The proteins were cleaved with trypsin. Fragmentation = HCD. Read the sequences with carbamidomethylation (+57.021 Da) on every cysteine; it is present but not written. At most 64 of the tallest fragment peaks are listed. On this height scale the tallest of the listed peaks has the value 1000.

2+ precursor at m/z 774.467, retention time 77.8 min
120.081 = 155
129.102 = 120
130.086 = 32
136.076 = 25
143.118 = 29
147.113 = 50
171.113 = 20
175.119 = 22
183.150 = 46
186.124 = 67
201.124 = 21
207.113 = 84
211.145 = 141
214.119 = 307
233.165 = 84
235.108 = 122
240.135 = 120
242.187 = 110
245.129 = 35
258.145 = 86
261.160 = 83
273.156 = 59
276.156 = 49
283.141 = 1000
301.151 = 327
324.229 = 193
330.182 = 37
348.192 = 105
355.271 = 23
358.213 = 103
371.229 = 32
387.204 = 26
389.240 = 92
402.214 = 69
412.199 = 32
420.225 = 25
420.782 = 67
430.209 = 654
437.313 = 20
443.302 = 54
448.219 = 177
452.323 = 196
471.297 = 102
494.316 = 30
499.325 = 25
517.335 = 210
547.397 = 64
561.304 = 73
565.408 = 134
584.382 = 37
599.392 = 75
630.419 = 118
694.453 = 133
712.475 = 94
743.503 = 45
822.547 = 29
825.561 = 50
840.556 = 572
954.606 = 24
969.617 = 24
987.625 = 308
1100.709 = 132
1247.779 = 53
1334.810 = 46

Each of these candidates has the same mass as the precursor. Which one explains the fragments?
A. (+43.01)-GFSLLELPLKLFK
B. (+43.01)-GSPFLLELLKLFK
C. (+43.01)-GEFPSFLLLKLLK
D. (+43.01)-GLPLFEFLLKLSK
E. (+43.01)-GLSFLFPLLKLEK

E: (+43.01)-GLSFLFPLLKLEK.

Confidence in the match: very high
Annotated peaks: F immonium 120.081; y1-H2O 129.102; y1-NH3 130.086; y1 147.113; internal PL-CO 183.150; a2 186.124; internal LS 201.124; internal SF-CO 207.113; internal PL 211.145; b2 214.119; internal FL-CO 233.165; internal SF 235.108; internal LK 242.187; internal FP 245.129; y2-H2O 258.145; internal FL 261.160; a3 273.156; y2 276.156; b3-H2O 283.141; b3 301.151; internal PLL 324.229; internal LSF-H2O 330.182; internal LSF 348.192; internal LLK 355.271; internal LFP 358.213; y3-H2O 371.229; y3 389.240; a4 420.225; y7++ 420.782; b4-H2O 430.209; b4 448.219; internal PLLK 452.323; internal LFPL 471.297; y8++ 494.316; y4-H2O 499.325; y4 517.335; b5 561.304; internal PLLKL 565.408; y5 630.419; internal PLLKLE 694.453; y6 743.503; y7-H2O 822.547; y7 840.556; y8-H2O 969.617; y8 987.625; y9 1100.709; y10 1247.779; y11 1334.810